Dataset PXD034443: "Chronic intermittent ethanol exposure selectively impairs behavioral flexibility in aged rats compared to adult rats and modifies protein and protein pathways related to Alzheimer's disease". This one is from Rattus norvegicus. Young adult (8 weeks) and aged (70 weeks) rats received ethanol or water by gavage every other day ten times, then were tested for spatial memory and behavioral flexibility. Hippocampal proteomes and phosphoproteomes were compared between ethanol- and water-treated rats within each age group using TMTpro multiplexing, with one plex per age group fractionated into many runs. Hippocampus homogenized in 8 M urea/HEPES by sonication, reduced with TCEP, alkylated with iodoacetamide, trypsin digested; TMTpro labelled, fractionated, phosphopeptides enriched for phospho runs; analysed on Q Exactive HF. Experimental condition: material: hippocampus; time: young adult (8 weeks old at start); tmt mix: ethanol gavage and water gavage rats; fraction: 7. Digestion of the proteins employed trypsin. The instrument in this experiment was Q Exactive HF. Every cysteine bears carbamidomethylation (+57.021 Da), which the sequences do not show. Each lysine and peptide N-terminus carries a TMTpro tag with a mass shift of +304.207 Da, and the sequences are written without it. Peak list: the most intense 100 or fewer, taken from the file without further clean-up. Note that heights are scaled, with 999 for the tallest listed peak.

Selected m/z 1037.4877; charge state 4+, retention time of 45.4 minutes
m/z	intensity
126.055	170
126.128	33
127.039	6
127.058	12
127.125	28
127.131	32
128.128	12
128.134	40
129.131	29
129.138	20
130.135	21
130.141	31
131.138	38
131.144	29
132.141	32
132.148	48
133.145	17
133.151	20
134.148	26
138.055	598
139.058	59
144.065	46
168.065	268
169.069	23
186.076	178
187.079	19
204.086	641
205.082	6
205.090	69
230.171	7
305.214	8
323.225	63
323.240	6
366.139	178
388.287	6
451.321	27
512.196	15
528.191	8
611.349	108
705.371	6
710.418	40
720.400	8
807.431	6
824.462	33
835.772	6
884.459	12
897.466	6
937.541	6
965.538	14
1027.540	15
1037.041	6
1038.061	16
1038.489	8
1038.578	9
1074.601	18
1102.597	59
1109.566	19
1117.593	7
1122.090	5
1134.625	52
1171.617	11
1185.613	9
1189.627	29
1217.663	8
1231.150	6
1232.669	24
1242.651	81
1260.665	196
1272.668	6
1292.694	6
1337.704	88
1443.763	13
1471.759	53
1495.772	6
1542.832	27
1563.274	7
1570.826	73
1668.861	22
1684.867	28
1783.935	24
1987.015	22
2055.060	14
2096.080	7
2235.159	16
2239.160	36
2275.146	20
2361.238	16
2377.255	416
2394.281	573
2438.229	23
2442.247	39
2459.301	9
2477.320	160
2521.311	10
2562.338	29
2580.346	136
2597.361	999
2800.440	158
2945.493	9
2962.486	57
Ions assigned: 126.128 (reporter ion), 127.125 (reporter ion), 127.131 (reporter ion), 128.128 (reporter ion), 128.134 (reporter ion), 129.131 (reporter ion), 129.138 (reporter ion), 130.135 (reporter ion), 130.141 (reporter ion), 131.138 (reporter ion), 131.144 (reporter ion), 132.141 (reporter ion), 132.148 (reporter ion), 133.145 (reporter ion), 133.151 (reporter ion), 134.148 (reporter ion), 138.055 (HexNAc fragment), 139.058 (HexNAc fragment M+1), 144.065 (HexNAc fragment), 168.065 (HexNAc-2H2O), 169.069 (HexNAc-2H2O M+1), 186.076 (HexNAc-H2O), 187.079 (HexNAc-H2O M+1), 204.086 (HexNAc), 205.090 (HexNAc M+1), 305.214 (cleaved tag), 366.139 (HexHexNAc), 451.321 (y1), 512.196 (HexHexNAcFuc), 611.349 (y2), 710.418 (y3), 824.462 (y4), 937.541 (a6), 965.538 (b6), 1074.601 (a7), 1102.597 (b7), 1134.625 (y7), 1171.617 (b8-H2O), 1189.627 (b8), 1232.669 (a9), 1242.651 (b9-H2O), 1260.665 (b9), 1443.763 (a11), 1471.759 (b11), 1542.832 (a12), 1570.826 (b12), 1684.867 (b13), 1783.935 (b14), 2394.281 (Y0), 2597.361 (Y1), 2800.440 (Y2), 2962.486 (Y3)
Proposed peptides:
1) LNQASFHSAPNVNVCK with an N-glycan of about 1753 Da, composition not settled: fairly high, 90%